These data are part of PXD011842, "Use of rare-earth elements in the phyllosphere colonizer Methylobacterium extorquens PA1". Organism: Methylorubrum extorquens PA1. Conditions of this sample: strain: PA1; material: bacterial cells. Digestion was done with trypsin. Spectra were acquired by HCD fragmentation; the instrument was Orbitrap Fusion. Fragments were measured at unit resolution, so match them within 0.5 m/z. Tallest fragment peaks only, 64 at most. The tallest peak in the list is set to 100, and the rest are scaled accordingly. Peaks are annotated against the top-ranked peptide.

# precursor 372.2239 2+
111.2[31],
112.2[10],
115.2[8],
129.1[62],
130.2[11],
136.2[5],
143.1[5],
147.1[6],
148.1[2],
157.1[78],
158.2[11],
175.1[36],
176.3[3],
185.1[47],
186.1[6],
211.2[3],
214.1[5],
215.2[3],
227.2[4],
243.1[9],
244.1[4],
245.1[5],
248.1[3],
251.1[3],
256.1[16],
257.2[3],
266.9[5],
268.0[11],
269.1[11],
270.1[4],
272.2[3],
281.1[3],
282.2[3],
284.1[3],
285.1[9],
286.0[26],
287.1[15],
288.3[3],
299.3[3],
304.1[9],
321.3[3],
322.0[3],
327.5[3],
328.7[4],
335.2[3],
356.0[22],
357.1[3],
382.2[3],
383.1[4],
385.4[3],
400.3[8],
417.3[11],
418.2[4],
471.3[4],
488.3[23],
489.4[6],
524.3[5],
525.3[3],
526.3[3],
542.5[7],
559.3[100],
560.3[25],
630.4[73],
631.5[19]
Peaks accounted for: 175.1 y(1) +R, 304.1 y(2) +E, 417.3 y(3) +L, 488.3 y(4) +A, 559.3 y(5) +A, 630.4 y(6) +A, 185.1 b(2) +IA, 256.1 b(3) +A, 157.1 a(2) or y(1)-H2O, 418.2 y(3) iso1, 489.4 y(4) iso1, 560.3 y(5) iso1, 631.5 y(6) iso1
Ranking: {"IAAALER": "fairly confident, 90%", "LAAALER": "doubtful, 10%"}
Precursor mass error: -0.7 ppm | Share of listed intensity explained: 54% | Cleavages seen: 6 of 6 | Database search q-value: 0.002 | Stretches of unproven order: none